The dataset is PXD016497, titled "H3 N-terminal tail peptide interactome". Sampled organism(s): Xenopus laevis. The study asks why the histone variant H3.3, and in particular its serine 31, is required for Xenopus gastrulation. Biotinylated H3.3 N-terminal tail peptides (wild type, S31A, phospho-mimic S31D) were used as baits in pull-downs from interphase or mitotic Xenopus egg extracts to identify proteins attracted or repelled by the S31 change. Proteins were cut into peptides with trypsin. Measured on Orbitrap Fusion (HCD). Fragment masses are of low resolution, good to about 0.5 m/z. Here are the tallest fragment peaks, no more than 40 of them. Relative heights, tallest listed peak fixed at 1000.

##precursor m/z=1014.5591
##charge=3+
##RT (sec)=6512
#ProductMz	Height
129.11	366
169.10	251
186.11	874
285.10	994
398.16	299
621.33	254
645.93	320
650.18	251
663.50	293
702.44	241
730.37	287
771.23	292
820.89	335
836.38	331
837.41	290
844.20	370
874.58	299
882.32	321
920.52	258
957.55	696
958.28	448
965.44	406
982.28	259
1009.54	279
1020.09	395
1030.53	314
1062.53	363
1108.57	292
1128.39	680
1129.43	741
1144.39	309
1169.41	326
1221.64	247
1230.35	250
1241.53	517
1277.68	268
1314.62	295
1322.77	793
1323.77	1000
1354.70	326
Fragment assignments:
| m/z | ion |
|---|---|
| 285.10 | b3 |
| 186.11 | b2 |
| 1322.77 | y23++ |
| 957.55 | b18++ |
| 1128.39 | y9 |
| 1241.53 | y10 |
| 965.44 | y8 |
| 844.20 | b16++ |
| 129.11 | y1-H2O |
| 836.38 | y7 |
| 1354.70 | y11 |
| 882.32 | y23+++ |
| 1030.53 | b10 |
| 398.16 | b4 |
| 771.23 | b15-H2O++ or b15-NH3++ |
| 730.37 | b14++ |
| 621.33 | y10++ |
| 650.18 | y5 |
Call: GQVLPAHTLLNTVDVELIYEGEKYVLK, probability 0.90
Modified residues: none | Elemental formula: C140H225N33O42 | Monoisotopic mass: 3040.6485 Da | Cleavages seen: 11 of 26 | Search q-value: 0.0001 | Protein: acetyl-CoA carboxylase (acaca.S, A0A1L8H7I7) | Protein's organism: Xenopus laevis